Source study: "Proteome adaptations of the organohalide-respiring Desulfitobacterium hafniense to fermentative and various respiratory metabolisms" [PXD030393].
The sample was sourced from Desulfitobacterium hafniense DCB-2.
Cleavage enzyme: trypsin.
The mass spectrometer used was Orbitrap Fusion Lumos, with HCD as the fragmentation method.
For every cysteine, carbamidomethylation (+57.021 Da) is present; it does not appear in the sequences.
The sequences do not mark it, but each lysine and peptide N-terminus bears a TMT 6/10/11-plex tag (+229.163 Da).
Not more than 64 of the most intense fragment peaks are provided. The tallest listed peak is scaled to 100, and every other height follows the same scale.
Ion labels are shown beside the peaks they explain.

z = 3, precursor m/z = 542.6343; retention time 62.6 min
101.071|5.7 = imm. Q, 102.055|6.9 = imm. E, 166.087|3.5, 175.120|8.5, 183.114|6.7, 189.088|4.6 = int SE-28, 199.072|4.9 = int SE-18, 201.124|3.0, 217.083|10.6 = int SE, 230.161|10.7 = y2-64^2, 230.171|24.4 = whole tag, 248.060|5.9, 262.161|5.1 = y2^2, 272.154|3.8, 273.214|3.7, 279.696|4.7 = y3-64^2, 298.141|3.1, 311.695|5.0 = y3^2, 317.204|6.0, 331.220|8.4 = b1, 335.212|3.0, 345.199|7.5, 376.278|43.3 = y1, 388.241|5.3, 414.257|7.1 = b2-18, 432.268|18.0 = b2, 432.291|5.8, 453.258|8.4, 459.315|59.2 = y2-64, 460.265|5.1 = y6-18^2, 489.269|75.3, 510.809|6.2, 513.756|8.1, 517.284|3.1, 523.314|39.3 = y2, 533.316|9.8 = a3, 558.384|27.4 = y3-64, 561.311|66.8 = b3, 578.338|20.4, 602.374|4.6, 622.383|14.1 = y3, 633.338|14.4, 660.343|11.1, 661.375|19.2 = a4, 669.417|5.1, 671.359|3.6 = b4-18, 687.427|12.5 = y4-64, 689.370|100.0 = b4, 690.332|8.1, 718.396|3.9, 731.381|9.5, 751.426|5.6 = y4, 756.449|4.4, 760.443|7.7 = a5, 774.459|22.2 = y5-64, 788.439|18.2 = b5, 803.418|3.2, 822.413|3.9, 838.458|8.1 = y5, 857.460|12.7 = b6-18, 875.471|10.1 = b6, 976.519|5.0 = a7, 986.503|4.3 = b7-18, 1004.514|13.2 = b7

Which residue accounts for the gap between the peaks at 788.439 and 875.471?
Observed 87.032, residue mass 87.032, matched to serine (S).

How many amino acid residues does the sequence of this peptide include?
It has 10 residues.

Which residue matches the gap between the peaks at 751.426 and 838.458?
Peak-to-peak difference 87.032; matches serine (S), residue mass 87.032.

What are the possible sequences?
TTEQVSEVM(+15.99)K
How sure: 99%